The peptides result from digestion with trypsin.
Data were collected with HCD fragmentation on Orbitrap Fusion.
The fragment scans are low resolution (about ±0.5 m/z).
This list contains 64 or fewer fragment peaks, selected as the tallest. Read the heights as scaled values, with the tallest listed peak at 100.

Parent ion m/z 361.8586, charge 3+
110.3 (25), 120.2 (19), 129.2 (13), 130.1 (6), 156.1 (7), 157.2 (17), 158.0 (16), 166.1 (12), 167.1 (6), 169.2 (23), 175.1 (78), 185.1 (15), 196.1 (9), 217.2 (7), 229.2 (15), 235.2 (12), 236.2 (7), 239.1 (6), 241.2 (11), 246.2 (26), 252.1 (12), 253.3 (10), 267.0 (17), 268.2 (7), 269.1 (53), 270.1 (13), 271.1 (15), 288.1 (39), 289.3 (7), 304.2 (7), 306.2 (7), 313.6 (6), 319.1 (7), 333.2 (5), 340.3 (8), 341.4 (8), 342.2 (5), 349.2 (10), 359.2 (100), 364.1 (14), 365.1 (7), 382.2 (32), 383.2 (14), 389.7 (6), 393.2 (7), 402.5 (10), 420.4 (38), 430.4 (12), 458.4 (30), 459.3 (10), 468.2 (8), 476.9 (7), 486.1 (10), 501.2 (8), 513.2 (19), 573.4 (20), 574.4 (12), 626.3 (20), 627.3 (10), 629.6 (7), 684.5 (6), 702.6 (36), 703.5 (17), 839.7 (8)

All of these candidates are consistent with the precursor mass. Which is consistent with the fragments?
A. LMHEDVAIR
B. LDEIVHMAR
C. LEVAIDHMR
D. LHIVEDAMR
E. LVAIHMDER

Choice A, LMHEDVAIR.

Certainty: near certain, 99%
Ion assignments: 175.1 y1, 217.2 a2, 288.1 y2, 313.6 b5^2, 359.2 y3, 382.2 b3, 389.7 b7-H2O^2, 420.4 y7^2, 458.4 y4, 459.3 y4 M+1, 573.4 y5, 626.3 b5, 627.3 b5 M+1, 702.6 y6, 703.5 y6 M+1